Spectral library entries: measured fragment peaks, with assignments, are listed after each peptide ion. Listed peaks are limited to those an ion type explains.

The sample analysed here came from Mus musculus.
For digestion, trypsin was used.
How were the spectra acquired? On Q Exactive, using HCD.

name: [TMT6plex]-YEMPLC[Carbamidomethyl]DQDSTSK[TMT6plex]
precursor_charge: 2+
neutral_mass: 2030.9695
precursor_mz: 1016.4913
m/z	Intensität	Zuordnung
230.170	999	whole tag
365.239	180	a1
376.276	198	y1
393.234	228	b1
463.308	98	y2
494.282	212	a2
522.277	790	b2
564.358	76	y3
625.322	98	a3
633.375	38	y4-H2O
651.388	312	y4
653.315	247	b3
750.369	25	b4
766.413	37	y5
863.451	30	b5
894.470	115	y6
1138.512	95	b7
1169.537	33	y8
1379.671	116	y10
//
Reliability: 99%

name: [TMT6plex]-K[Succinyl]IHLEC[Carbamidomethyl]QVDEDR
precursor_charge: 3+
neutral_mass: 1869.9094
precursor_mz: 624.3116
m/z	Intensität	Zuordnung
102.055	17	Imm-E
110.072	999	Imm-H
112.087	28	Imm-R-NH3
133.043	24	Imm-C(cam)
158.093	57	y1-NH3
175.119	309	y1
215.139	20	internal LE-CO
223.155	51	internal IH-CO
230.170	367	whole tag
243.134	17	internal LE
245.077	19	internal DE
251.150	72	internal IH
273.120	20	y2-NH3
289.096	54	internal C[Carbamidomethyl]Q
290.146	139	y2
354.716	252	b3²⁺
401.179	17	y3-H2O
403.164	16	internal LEC[Carbamidomethyl]
411.258	37	b4²⁺
419.189	160	y3
430.286	24	a1
458.281	661	b1
475.779	62	b5²⁺
534.215	45	y4
543.371	133	a2
555.796	26	b6²⁺
571.366	573	b2
633.283	32	y5
680.430	39	a3
708.424	67	b3
744.316	18	y6-NH3
904.350	18	y7-NH3
921.373	73	y7
1032.407	20	y8-H2O
1033.406	21	y8-H2O M+1
1050.415	73	y8
1163.500	46	y9
//
Reliability: 90%